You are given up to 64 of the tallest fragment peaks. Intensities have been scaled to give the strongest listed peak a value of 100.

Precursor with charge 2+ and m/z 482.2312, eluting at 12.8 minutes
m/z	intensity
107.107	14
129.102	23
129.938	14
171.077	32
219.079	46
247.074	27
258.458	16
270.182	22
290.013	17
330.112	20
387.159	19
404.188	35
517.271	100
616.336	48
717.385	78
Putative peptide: DMTVINDR (99%)
PTMs: none | Elemental formula: C38H66N12O15S | Protein: FprA family A-type flavoprotein (CPZ25_000960, A0A4P9C5U6) | Location: 369-376 | Protein's organism: Eubacterium maltosivorans | Measured neutral mass: 962.448 Da | Residues the ladder does not order: D1-M2, N6-R8
Fragment matches: 219.079: a2; 247.074: b2; 330.112: b3-H2O; 387.159: y3-NH3; 404.188: y3; 517.271: y4; 616.336: y5; 717.385: y6

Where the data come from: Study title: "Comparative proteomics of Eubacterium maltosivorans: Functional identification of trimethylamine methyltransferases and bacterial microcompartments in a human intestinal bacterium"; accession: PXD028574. Taxonomy: Eubacterium maltosivorans. Enzymatic digestion was performed using trypsin. Mass spectrometer: Orbitrap Exploris 480. Fragmentation method: HCD.